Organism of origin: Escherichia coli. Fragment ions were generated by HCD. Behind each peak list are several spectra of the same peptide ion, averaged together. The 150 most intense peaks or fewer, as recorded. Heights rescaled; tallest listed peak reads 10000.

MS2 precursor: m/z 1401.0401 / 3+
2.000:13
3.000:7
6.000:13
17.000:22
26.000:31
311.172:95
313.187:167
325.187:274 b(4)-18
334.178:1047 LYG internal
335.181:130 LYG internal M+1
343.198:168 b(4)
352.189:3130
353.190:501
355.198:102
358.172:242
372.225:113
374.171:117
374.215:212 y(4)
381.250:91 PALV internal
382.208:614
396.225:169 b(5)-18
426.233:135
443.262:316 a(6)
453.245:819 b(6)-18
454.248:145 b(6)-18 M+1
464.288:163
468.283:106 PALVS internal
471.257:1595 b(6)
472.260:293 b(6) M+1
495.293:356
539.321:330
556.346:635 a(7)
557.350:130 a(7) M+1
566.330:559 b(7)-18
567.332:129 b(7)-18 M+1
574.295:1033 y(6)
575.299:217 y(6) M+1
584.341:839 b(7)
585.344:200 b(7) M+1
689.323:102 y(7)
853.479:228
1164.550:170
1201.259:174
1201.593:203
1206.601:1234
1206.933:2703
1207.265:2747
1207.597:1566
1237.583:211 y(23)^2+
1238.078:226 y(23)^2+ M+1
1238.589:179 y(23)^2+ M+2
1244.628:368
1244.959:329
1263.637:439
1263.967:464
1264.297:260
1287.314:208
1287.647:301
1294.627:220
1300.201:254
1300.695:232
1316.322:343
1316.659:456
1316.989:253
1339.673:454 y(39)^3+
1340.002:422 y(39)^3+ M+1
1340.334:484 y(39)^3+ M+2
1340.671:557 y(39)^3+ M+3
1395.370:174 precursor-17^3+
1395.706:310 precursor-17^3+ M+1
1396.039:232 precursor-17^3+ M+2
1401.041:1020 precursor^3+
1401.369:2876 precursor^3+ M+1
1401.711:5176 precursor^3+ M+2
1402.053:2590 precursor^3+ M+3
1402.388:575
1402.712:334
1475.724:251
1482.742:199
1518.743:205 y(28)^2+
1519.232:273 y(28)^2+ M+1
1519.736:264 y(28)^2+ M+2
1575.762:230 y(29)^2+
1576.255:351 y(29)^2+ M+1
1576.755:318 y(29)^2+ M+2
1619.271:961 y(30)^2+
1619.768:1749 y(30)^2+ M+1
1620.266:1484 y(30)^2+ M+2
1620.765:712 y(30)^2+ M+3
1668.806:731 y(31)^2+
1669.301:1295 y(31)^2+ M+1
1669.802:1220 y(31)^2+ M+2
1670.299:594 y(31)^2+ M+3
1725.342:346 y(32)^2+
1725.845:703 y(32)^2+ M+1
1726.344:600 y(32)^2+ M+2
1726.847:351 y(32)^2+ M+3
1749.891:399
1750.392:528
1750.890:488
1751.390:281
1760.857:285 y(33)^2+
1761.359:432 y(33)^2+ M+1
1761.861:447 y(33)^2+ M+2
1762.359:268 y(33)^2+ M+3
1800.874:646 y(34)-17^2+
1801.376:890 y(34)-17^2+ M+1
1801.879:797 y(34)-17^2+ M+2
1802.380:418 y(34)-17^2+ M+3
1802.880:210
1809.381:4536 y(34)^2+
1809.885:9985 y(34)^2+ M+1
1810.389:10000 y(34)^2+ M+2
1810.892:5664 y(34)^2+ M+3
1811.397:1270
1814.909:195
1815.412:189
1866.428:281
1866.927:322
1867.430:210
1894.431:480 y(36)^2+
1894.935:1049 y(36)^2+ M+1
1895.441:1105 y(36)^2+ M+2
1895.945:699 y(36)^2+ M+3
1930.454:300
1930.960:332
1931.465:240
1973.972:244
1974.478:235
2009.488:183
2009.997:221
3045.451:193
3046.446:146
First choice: AIASAGLPALVSNSFSKIFSLYGERVGGLSVMC(+57.02)EDAEAAGR (fairly confident, 90%)
Mods: carbamidomethylation on C33; Formula: C183H294N50O59S2; Intensity explained: 73%; Protein: Aromatic-amino-acid aminotransferase (tyrB, P04693); Residues: 231-271